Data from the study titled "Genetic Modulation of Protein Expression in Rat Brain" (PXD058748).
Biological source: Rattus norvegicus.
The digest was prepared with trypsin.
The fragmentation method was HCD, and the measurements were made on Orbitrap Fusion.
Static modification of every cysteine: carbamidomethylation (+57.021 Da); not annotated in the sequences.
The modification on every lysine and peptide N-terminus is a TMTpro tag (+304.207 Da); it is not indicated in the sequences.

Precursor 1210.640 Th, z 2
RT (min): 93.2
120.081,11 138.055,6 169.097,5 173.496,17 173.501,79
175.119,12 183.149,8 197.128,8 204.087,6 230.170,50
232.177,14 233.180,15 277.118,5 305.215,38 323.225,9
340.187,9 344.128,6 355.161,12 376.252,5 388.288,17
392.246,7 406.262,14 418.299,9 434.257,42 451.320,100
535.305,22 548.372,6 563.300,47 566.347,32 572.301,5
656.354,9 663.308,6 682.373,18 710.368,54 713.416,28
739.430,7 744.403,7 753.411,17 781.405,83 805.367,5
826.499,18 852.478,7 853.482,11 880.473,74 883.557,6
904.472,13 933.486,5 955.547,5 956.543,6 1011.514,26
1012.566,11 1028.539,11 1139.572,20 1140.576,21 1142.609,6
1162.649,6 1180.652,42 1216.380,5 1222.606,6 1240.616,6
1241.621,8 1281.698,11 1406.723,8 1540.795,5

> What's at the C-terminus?
Lysine [K].

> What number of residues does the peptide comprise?
Residues: 16.

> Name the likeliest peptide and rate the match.
EEFAVMQTPAGELFDK
Confidence: 0.99

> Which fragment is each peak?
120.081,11 [imm(F)] 138.055,6 [unassigned] 169.097,5 [internal PA] 173.496,17 [unassigned] 173.501,79 [unassigned]
175.119,12 [unassigned] 183.149,8 [unassigned] 197.128,8 [unassigned] 204.087,6 [unassigned] 230.170,50 [unassigned]
232.177,14 [unassigned] 233.180,15 [unassigned] 277.118,5 [internal EF] 305.215,38 [tag ion] 323.225,9 [unassigned]
340.187,9 [unassigned] 344.128,6 [unassigned] 355.161,12 [internal PAGE] 376.252,5 [unassigned] 388.288,17 [unassigned]
392.246,7 [unassigned] 406.262,14 [a(1)] 418.299,9 [unassigned] 434.257,42 [b(1)] 451.320,100 [y(1)]
535.305,22 [a(2)] 548.372,6 [unassigned] 563.300,47 [b(2)] 566.347,32 [y(2)] 572.301,5 [unassigned]
656.354,9 [unassigned] 663.308,6 [unassigned] 682.373,18 [a(3)] 710.368,54 [b(3)] 713.416,28 [y(3)]
739.430,7 [unassigned] 744.403,7 [unassigned] 753.411,17 [a(4)] 781.405,83 [b(4)] 805.367,5 [unassigned]
826.499,18 [y(4)] 852.478,7 [a(5)] 853.482,11 [unassigned] 880.473,74 [b(5)] 883.557,6 [unassigned]
904.472,13 [unassigned] 933.486,5 [unassigned] 955.547,5 [y(5)] 956.543,6 [y(5) 13C] 1011.514,26 [b(6)]
1012.566,11 [y(6)] 1028.539,11 [unassigned] 1139.572,20 [b(7)] 1140.576,21 [b(7) 13C] 1142.609,6 [unassigned]
1162.649,6 [y(8)-H2O] 1180.652,42 [y(8)] 1216.380,5 [unassigned] 1222.606,6 [b(8)-H2O] 1240.616,6 [b(8)]
1241.621,8 [b(8) 13C] 1281.698,11 [y(9)] 1406.723,8 [unassigned] 1540.795,5 [y(11)]

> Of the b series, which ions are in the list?
b1, b2, b3, b4, b5, b6, b7 and b8.